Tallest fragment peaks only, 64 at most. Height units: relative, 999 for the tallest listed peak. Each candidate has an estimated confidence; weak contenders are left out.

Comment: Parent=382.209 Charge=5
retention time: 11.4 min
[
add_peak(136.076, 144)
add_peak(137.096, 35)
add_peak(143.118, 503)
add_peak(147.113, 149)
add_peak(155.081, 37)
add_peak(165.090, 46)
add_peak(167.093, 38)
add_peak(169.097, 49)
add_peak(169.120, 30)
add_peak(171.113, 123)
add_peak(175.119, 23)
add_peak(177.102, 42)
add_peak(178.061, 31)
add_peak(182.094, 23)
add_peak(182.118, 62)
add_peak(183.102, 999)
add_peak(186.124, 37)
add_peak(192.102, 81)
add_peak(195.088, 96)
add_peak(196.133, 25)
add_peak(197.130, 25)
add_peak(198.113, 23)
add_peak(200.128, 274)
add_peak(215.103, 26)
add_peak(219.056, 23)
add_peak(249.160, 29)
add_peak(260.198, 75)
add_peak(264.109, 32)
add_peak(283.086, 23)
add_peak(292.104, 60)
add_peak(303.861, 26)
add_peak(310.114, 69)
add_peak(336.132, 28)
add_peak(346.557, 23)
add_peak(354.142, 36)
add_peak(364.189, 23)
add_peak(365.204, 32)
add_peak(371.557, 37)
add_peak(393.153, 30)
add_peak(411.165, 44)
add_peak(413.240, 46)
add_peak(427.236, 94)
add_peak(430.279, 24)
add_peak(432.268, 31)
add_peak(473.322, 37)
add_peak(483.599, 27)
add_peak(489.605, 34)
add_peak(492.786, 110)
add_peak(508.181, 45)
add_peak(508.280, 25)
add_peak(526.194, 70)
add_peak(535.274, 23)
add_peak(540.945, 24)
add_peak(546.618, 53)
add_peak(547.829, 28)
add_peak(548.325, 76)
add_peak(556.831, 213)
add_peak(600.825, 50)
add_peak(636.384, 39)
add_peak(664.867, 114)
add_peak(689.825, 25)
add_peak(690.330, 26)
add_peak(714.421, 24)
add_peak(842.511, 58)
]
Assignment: VAVDGHTDNRPIRSELK 99%
Formula: C80H135N27O27
Theoretical neutral mass: 1906.0021 Da
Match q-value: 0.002
From protein: Putative Outer membrane protein, OmpA/MotB family (NITMOv2_0198, A0A0K2G6R5)
Protein's organism: Nitrospira moscoviensis
Marked peaks:
[
add_peak(136.076, 144) = unassigned
add_peak(137.096, 35) = unassigned
add_peak(143.118, 503) = a2
add_peak(147.113, 149) = y1
add_peak(155.081, 37) = unassigned
add_peak(165.090, 46) = unassigned
add_peak(167.093, 38) = unassigned
add_peak(169.097, 49) = unassigned
add_peak(169.120, 30) = unassigned
add_peak(171.113, 123) = b2
add_peak(175.119, 23) = unassigned
add_peak(177.102, 42) = unassigned
add_peak(178.061, 31) = unassigned
add_peak(182.094, 23) = unassigned
add_peak(182.118, 62) = unassigned
add_peak(183.102, 999) = unassigned
add_peak(186.124, 37) = unassigned
add_peak(192.102, 81) = unassigned
add_peak(195.088, 96) = unassigned
add_peak(196.133, 25) = unassigned
add_peak(197.130, 25) = unassigned
add_peak(198.113, 23) = unassigned
add_peak(200.128, 274) = unassigned
add_peak(215.103, 26) = unassigned
add_peak(219.056, 23) = unassigned
add_peak(249.160, 29) = y6+++
add_peak(260.198, 75) = y2
add_peak(264.109, 32) = unassigned
add_peak(283.086, 23) = unassigned
add_peak(292.104, 60) = unassigned
add_peak(303.861, 26) = unassigned
add_peak(310.114, 69) = internal-DGH
add_peak(336.132, 28) = internal-HTD-H2O
add_peak(346.557, 23) = unassigned
add_peak(354.142, 36) = internal-HTD
add_peak(364.189, 23) = unassigned
add_peak(365.204, 32) = unassigned
add_peak(371.557, 37) = y9+++
add_peak(393.153, 30) = unassigned
add_peak(411.165, 44) = internal-DGHT
add_peak(413.240, 46) = unassigned
add_peak(427.236, 94) = unassigned
add_peak(430.279, 24) = unassigned
add_peak(432.268, 31) = unassigned
add_peak(473.322, 37) = unassigned
add_peak(483.599, 27) = unassigned
add_peak(489.605, 34) = unassigned
add_peak(492.786, 110) = unassigned
add_peak(508.181, 45) = unassigned
add_peak(508.280, 25) = y13+++
add_peak(526.194, 70) = unassigned
add_peak(535.274, 23) = unassigned
add_peak(540.945, 24) = unassigned
add_peak(546.618, 53) = y14+++
add_peak(547.829, 28) = y9-H2O++
add_peak(548.325, 76) = unassigned
add_peak(556.831, 213) = y9++
add_peak(600.825, 50) = unassigned
add_peak(636.384, 39) = unassigned
add_peak(664.867, 114) = y11++
add_peak(689.825, 25) = unassigned
add_peak(690.330, 26) = unassigned
add_peak(714.421, 24) = unassigned
add_peak(842.511, 58) = y7
]

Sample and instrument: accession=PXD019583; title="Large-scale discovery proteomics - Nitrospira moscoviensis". Sampled organism(s): Nitrospira moscoviensis. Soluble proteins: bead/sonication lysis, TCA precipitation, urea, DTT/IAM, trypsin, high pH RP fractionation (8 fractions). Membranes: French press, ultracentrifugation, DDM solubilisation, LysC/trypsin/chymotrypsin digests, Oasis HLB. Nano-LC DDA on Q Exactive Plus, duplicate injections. Sample details: strain: M-1; genome: NZ_CP011801.1; material: cells; medium: NOB mineral salts medium with nitrite; setting: membrane bioreactor, steady state; extract: membrane protein fraction (DDM solubilised). The peptides come from proteins digested with trypsin.